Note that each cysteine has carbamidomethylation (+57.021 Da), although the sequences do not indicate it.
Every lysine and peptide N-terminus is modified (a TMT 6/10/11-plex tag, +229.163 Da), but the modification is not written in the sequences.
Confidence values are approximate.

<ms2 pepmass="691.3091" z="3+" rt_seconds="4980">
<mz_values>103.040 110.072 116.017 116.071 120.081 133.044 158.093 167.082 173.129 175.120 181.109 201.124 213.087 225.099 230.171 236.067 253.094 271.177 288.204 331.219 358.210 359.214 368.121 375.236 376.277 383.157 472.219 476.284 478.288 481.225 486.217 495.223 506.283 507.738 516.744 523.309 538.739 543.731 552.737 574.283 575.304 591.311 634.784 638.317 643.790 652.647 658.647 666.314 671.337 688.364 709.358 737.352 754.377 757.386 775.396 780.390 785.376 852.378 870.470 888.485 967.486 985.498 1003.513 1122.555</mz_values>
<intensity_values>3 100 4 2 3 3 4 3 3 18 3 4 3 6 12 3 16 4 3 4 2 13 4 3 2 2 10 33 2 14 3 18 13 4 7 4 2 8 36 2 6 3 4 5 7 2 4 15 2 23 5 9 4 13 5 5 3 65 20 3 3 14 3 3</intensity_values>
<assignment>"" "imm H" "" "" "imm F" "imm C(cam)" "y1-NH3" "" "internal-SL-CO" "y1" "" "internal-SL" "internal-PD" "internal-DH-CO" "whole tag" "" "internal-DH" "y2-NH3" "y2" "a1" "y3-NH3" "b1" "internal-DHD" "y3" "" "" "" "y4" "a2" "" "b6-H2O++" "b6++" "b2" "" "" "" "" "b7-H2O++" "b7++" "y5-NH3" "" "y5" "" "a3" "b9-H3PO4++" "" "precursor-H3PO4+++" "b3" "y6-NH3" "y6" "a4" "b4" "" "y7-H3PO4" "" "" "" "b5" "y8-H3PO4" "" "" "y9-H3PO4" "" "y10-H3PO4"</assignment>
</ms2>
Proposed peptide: EFCADHDIS[Phospho]PDTSLR
Posterior probability: 99%
Competing matches: none close
Mods: phosphorylation on S9
Error: +6.5 ppm
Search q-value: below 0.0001
Organism: Mus musculus
Order taken from the database: I8-S9

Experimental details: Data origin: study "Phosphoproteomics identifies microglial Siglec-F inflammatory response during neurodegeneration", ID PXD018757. The origin of the sample is Mus musculus. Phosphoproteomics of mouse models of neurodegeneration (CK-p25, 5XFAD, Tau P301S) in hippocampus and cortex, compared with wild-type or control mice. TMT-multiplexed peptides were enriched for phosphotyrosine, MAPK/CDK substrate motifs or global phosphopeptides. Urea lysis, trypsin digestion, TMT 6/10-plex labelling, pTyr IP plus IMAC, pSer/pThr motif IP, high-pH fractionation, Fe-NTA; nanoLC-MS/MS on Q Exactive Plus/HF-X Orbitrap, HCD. Experimental condition: method: TMT labelled, phosphopeptide enrichment, LC-MS/MS. Digestion enzyme: trypsin. Fragmentation by HCD.